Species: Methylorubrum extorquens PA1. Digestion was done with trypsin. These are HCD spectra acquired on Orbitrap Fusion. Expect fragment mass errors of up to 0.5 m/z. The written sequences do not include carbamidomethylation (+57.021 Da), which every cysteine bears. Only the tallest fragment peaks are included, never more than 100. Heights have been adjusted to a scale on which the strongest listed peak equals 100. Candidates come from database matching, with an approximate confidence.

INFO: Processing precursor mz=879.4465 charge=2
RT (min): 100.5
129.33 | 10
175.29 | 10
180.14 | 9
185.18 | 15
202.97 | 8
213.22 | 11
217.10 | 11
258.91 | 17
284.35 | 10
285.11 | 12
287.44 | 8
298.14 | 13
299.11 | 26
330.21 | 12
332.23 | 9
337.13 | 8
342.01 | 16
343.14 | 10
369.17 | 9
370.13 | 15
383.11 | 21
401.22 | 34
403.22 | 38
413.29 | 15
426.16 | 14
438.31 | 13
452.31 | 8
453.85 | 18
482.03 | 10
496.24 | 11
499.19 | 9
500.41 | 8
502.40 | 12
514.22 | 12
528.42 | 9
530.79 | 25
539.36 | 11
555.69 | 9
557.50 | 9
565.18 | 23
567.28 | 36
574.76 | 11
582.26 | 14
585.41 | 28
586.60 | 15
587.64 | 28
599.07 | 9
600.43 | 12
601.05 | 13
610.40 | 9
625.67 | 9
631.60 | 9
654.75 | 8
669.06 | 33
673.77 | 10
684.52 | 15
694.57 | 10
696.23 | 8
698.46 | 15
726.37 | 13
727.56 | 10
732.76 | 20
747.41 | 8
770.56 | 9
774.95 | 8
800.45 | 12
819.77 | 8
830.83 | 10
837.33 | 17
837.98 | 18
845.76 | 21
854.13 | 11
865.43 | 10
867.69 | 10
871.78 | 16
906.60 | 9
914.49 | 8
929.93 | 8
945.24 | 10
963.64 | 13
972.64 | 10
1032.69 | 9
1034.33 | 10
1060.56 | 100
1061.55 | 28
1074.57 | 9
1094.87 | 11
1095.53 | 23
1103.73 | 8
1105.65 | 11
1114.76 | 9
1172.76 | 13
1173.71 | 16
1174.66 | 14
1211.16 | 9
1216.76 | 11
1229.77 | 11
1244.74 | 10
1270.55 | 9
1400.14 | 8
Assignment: DTIALALPGPEDGFWR
P(correct): 99%
PTMs: none | Molecular formula: C81H120N20O24 | Theoretical neutral mass: 1756.8784 Da | Precursor error: +0.0 ppm | Bonds covered: 9 of 15 | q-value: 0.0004 | Protein: IucA/IucC family protein (Mchl_4056, B7KZS5) | Protein positions: 182-197 | Taxon: Methylorubrum extorquens | Observed mass: 1756.878 Da
Assignments: 1060.56 = y9, 567.28 = b6-H2O, 401.22 = b4, 1061.55 = y9 isotope, 585.41 = b6, 530.79 = y9 2+, 1173.71 = y10, 698.46 = b7, 1174.66 = y10 isotope, 963.64 = y8, 514.22 = b5, 330.21 = b3, 217.10 = b2, 1244.74 = y11, 175.29 = y1, 906.60 = y7